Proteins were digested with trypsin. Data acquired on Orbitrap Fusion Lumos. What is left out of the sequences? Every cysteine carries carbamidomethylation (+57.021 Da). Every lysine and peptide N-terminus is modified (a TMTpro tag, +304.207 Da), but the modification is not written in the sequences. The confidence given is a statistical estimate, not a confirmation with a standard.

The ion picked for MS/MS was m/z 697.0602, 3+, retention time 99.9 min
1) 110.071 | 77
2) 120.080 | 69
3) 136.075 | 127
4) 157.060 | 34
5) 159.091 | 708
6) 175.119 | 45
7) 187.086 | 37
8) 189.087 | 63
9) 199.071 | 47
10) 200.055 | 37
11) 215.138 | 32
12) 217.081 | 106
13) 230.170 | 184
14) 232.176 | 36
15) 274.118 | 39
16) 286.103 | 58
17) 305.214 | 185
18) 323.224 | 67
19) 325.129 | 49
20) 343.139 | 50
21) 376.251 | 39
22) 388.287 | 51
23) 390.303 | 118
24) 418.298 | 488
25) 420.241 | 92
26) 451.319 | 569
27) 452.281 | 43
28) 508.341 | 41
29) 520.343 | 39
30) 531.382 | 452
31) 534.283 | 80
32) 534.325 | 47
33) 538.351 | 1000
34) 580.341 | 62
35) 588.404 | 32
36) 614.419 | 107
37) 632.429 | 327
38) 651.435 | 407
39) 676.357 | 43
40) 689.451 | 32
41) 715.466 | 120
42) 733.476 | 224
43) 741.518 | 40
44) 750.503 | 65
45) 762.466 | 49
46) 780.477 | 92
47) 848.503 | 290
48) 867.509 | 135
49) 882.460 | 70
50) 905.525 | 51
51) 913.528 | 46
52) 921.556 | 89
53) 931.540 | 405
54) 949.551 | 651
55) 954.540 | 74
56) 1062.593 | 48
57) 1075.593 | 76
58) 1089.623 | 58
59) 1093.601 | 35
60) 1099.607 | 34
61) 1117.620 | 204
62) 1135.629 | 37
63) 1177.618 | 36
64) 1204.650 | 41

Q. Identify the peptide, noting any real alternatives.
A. ILTTN(+0.98)TWSSELSK (0.99)

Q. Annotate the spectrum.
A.
159.091 → Imm-W
189.087 → internal TN(+0.98)-CO
199.071 → internal TN(+0.98)-H2O
215.138 → internal LT
217.081 → internal TN(+0.98)
274.118 → internal WS
305.214 → intact tag
390.303 → a1
418.298 → b1
451.319 → y1
520.343 → y2-H2O
531.382 → b2
538.351 → y2
614.419 → b3-H2O
632.429 → b3
651.435 → y3
715.466 → b4-H2O
733.476 → b4
762.466 → y4-H2O
780.477 → y4
848.503 → b5
867.509 → y5
921.556 → a6
931.540 → b6-H2O
949.551 → b6
954.540 → y6
1117.620 → b7-H2O
1135.629 → b7
1204.650 → b8-H2O